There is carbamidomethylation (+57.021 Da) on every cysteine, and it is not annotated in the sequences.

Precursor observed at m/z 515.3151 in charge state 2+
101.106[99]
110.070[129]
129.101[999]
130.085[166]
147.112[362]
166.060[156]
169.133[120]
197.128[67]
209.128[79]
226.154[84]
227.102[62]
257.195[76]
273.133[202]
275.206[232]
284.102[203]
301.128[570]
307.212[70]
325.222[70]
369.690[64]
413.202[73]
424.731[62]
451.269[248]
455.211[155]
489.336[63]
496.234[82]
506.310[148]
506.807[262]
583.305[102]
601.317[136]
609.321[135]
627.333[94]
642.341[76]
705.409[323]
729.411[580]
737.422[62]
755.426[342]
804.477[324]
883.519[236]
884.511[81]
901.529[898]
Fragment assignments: 147.11 is y1+ +K, 275.21 is y2+ +K, 489.34 is y4+ +TL, 705.41 is y6+ +SE, 804.48 is y7+ +V, 901.53 is y8+ +P, 451.27 is y8++, 226.15 is b2+ +KP, 325.22 is b3+ +V, 642.34 is b6+ +SET, 755.43 is b7+ +L, 883.52 is b8+ +K, 129.10 is y1-H2O+, 130.09 is y1-NH3+, 257.20 is y2-H2O+, 884.51 is y8-NH3+, 209.13 is b2-NH3+, 307.21 is b3-H2O+, 101.11 is a1+, 506.31 is p-H2O++, 506.81 is p-NH3++, 169.13 is PV-CO internal, 197.13 is PV internal, 413.20 is PVSE internal, 627.33 is PVSETL internal
First choice: KPVSETLKK (0.99)
Elemental formula: C46H84N12O14; Calculated monoisotopic mass: 1028.6230 Da; Precursor error: -7.1 ppm; Matched intensity: 67%; Bonds covered: 7 of 8; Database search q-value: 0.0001; From protein: Acetylxylan esterase (Fjoh_4084, A5FCH2); Protein's organism: Flavobacterium johnsoniae

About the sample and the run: The sample was prepared from Flavobacterium johnsoniae UW101. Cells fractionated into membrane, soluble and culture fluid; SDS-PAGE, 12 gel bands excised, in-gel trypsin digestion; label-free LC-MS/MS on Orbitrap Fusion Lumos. Sample conditions: strain: UW101; material: soluble fraction; extract: SDS-PAGE gel bands, trypsin digest. Proteins were digested with trypsin. The instrument was Orbitrap Fusion Lumos.